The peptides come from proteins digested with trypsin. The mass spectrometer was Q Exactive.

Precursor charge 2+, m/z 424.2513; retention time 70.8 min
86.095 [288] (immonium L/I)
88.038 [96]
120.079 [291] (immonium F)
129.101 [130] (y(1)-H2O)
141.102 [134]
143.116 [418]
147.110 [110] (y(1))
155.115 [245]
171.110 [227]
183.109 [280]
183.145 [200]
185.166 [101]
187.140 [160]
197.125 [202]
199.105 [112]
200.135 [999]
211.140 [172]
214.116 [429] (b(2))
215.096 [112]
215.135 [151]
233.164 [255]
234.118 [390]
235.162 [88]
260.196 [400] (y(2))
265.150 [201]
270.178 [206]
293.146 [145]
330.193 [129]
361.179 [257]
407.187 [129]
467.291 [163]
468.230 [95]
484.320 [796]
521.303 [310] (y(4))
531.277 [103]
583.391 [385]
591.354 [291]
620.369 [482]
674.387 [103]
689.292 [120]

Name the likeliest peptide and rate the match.
NVLNFLK, 95%